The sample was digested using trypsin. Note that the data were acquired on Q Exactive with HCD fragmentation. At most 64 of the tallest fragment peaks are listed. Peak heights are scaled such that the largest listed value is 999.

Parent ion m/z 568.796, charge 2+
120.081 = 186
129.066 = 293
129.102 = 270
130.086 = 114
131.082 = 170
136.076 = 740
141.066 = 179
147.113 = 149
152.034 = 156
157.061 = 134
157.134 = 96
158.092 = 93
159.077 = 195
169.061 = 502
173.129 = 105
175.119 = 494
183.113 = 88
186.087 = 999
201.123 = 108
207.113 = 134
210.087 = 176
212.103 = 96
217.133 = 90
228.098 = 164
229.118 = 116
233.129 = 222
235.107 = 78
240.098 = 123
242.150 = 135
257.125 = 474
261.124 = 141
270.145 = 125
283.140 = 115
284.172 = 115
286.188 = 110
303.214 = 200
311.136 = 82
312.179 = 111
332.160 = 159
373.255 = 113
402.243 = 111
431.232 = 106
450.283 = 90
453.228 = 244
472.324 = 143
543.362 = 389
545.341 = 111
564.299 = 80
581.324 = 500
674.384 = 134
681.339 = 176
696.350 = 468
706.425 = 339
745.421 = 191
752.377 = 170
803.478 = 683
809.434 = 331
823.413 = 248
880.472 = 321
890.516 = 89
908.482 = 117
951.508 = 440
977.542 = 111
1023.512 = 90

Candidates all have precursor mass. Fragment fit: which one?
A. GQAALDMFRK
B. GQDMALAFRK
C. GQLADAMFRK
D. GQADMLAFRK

The peptide is GQAALDMFRK (A). b and y ions with a match: 10 for A, 5 for B, 6 for C and 7 for D.

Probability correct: 0.90
Marked peaks:
* 186.087 = b2
* 169.061 = b2-NH3
* 581.324 = y4
* 257.125 = b3
* 696.350 = y5
* 951.508 = y8
* 809.434 = y6
* 880.472 = y7
* 129.102 = y1-H2O
* 303.214 = y2
* 120.081 = immonium F
* 147.113 = y1
* 240.098 = b3-NH3
* 130.086 = y1-NH3
* 286.188 = y2-NH3
* 158.092 = a2
* 450.283 = y3
* 311.136 = b4-NH3
* 564.299 = y4-NH3
Likely also present: ASSSPYAVVVR [z=2] - b2 159.077, y1 175.119, y3 373.255, y4 472.324, y5 543.362, y6 706.425, y7 803.478, y8 890.516, y9 977.542